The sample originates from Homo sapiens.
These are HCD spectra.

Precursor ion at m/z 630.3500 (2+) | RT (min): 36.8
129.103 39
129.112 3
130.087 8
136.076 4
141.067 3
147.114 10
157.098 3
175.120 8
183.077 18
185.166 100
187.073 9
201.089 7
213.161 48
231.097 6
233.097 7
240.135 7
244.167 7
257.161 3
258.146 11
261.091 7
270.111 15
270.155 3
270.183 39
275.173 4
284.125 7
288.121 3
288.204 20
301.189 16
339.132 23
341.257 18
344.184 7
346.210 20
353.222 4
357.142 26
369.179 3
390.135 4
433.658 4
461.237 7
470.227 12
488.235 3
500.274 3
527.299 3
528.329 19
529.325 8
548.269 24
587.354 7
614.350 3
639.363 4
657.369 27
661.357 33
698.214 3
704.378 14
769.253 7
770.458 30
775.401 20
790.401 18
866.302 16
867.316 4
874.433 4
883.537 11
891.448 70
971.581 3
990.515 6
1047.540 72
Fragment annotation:
147.114,y1 +K
275.173,y2 +Q
346.210,y3 +A
461.237,y4 +D
548.269,y5 +S
661.357,y6 +L
790.401,y7 +E
891.448,y8 +T
990.515,y9 +V
1047.540,y10 +G
213.161,b2 +LV
270.183,b3 +G
129.103,y1-H2O
130.087,y1-NH3
257.161,y2-H2O
258.146,y2-NH3
185.166,a2
157.098,int VG
187.073,int DA
231.097,int TE
344.184,int TEL
Call: LVGVTELSDAQK (99%)
Intensity explained: 56%
Bonds covered: 10 of 11
Source protein: SURP and G-patch domain-containing protein 1 (SUGP1, Q8IWZ8)
Location: 431-442
Organism: Homo sapiens
Order not shown by the fragments: L1-V2